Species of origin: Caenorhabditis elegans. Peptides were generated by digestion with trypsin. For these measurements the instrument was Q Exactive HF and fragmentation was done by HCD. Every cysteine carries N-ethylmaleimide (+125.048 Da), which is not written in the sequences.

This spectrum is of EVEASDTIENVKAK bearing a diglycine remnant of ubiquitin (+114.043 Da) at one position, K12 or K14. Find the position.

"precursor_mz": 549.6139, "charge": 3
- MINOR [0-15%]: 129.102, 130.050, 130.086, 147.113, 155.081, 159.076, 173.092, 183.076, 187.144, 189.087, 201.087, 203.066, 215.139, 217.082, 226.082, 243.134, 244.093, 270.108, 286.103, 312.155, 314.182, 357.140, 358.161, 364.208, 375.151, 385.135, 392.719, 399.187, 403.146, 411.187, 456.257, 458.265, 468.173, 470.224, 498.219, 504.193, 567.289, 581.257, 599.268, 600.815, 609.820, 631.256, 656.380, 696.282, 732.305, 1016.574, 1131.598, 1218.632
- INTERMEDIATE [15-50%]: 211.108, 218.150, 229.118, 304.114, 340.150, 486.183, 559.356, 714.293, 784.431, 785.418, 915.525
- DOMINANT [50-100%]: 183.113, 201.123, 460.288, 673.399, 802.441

Assigned site K12: EVEASDTIENVK[GG]AK. Modification at K12 explains y1 at 147.113 and y2 at 218.150; modification at K14 does not.

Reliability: very high
Peak identities: y6 (802.441), y3 (460.288), a2 (201.123), y5 (673.399), b2-H2O (211.108), b3-H2O (340.150), y2 (218.150), y7 (915.525), y4 (559.356), b7-H2O (714.293), internal SDT (304.114), y6-H2O (784.431), b2 (229.118), y6-NH3 (785.418), b7 (732.305), internal EA (201.087), internal SDT-H2O (286.103), y1 (147.113), b4-H2O (411.187), internal TI-CO (187.144), y8 (1016.574), internal K[GG]A (314.182), internal DT (217.082), internal ASDT (375.151), y1-H2O (129.102), b5-H2O (498.219), internal TI (215.139), internal EA-H2O (183.076), internal SD (203.066), internal EA-CO (173.092), y1-NH3 (130.086), internal NVK[GG] (456.257), b3 (358.161), y6-H2O^2+ (392.719), internal EN (244.093), y9 (1131.598), b6 (631.256), internal DT-CO (189.087), internal IE (243.134), y10-H2O^2+ (600.815), internal EASD (403.146), y10^2+ (609.820), internal EN-H2O (226.082), internal AS (159.076), y7^2+ (458.265), y10 (1218.632)